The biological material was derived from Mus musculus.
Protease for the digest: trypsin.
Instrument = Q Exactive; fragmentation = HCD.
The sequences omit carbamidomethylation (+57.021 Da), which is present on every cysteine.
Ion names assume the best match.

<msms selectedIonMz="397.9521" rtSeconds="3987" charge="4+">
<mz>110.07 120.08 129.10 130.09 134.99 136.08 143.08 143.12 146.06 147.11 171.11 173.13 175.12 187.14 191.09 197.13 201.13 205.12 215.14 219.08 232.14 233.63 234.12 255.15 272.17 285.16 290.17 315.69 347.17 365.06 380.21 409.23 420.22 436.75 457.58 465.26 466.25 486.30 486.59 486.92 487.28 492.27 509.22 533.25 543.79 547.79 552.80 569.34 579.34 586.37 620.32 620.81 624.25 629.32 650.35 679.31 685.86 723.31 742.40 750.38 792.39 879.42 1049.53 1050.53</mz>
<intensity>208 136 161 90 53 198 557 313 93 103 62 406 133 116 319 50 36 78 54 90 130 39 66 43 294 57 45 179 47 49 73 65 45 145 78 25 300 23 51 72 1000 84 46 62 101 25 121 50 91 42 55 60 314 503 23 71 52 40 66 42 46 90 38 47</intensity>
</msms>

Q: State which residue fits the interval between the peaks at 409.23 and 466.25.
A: The spacing comes out at 57.02. That corresponds to glycine (G), residue mass 57.02.

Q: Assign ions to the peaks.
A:
y1 175.12
y2 272.17
y3 409.23
y3^2+ 205.12
y4 466.25
y4^2+ 233.63
y5 579.34
y5^2+ 290.17
y9^2+ 547.79
y10^2+ 629.32
y11^2+ 685.86
y11^3+ 457.58
y12^3+ 486.59
b2 219.08
y2-NH3 255.15
y10-H2O^2+ 620.32
y10-NH3^2+ 620.81
a2 191.09
immonium H 110.07
immonium Y 136.08
y12^3+ isotope 486.92

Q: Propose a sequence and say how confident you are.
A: MSLYRTEELGHPR
Assignment confidence: 99%

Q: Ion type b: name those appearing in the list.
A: b2.

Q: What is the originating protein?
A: Inorganic pyrophosphatase 2, mitochondrial (Ppa2, Q91VM9), residues 27 to 39.

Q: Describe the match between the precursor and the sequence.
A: Theory gives m/z 397.9530; the error is then -2.2 ppm.

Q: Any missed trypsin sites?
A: 1 in total, after R5.